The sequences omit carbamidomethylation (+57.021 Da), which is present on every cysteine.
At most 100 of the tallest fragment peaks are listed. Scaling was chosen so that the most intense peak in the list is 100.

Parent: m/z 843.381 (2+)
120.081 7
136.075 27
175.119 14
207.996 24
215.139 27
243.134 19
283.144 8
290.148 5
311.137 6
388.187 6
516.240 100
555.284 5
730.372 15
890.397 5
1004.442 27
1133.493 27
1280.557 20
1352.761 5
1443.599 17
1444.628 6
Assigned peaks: [(120.081, "F immonium"), (136.075, "Y immonium"), (175.119, "y1"), (215.139, "a2"), (243.134, "b2"), (283.144, "YF-CO internal"), (290.148, "y2"), (311.137, "YF internal"), (388.187, "b3-H2O"), (516.240, "y4"), (730.372, "y6"), (890.397, "y7"), (1004.442, "y8"), (1133.493, "y9"), (1280.557, "y10"), (1443.599, "y11")]
Suggested sequence: EIYFENCTIPEDR
Estimated confidence: 0.99
Mods: only the fixed ones
Molecular formula: C73H108N18O26S
Calculated mass: 1684.7403 Da
Cleavages seen: 9 of 12
From protein: Acyl-CoA dehydrogenase (RAM_05075, A0A9R0NRW4)
Protein positions: 215-227
Organism: Amycolatopsis mediterranei
Order taken from the database: E1-I2, T8-I9, P10-E11

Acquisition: Sample: Amycolatopsis mediterranei S699. Sample details: material: cells. The digest was prepared with trypsin. Note that the instrument was Q Exactive.